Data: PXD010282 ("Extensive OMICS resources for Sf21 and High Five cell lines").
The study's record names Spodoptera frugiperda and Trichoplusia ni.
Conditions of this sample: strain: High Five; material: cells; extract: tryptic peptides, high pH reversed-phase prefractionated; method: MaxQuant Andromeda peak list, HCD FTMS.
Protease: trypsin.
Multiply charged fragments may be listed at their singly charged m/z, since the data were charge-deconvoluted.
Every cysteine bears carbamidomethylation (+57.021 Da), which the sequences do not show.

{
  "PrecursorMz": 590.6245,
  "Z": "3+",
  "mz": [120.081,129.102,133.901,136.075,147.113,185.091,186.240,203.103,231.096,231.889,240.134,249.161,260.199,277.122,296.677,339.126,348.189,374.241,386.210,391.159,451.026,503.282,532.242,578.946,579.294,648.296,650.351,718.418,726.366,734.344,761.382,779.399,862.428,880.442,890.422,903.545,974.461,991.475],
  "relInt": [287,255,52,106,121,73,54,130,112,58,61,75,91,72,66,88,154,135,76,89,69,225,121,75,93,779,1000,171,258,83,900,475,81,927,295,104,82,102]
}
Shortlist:
1. KQEFDLETEFENLK - high, 99%
Formula: C79H120N18O28
Share of listed intensity explained: 79%
Taxon: Trichoplusia ni
Measured neutral mass: 1768.852 Da
Order taken from the database: K1-E3, F4-D5
Peak labels:
  120.081 b2-H2O(2+)
  129.102 y1-H2O
  147.113 y1
  185.091 b3-NH3(2+)
  203.103 int. ET-CO
  231.096 int. ET
  240.134 b2-NH3
  260.199 y2
  374.241 y3
  386.210 b3
  391.159 int. FEN
  503.282 y4
  648.296 b5
  650.351 y5
  761.382 b6
  779.399 y6
  862.428 y7-H2O
  880.442 y7
  890.422 b7
  974.461 b8-NH3
  991.475 b8